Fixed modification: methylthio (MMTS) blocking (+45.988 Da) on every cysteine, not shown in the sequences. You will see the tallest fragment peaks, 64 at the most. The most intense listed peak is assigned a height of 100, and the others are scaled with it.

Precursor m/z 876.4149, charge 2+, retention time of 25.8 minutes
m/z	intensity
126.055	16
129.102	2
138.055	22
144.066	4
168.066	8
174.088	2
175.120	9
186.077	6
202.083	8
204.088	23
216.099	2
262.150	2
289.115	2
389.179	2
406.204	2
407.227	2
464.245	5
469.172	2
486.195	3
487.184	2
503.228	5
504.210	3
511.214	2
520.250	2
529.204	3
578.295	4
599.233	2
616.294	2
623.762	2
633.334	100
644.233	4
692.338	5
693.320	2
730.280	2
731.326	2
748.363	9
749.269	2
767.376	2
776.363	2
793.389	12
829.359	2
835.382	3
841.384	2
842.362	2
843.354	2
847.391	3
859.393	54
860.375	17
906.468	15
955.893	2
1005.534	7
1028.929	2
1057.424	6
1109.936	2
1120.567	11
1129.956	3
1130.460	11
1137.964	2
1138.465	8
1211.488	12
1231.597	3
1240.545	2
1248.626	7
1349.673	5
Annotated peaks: y3 407.227, y5 578.295, y6 692.338, y7 793.389, y8 906.468, y9 1005.534, y10 1120.567, y11 1248.626, y12 1349.673, b2 202.083, b3 289.115, b5 504.210, y1-18 129.102, y7-17 776.363, y11-17 1231.597, b5-18 486.195, b5-17 487.184, a2 174.088
Possible peptides:
1. SNSNTQDVLTNNGPYK (very strong)
Modifications: none; Chemical formula: C72H114N22O29; Calculated mass: 1750.8122 Da; Explained intensity: 20%; Bond coverage: 11 of 15; Protein: Mitochondrial division protein 1 (MDV1, P47025); Protein positions: 27-42; Taxon: Saccharomyces cerevisiae; Measured neutral mass: 1750.815 Da; Order taken from the database: S1-N2, N12-G13, P14-K16

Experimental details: The sample analysed here came from Saccharomyces cerevisiae. The sample: material: mitochondria; method: Orbitrap Exploris 480, DDA positive mode. The proteins had been digested by trypsin.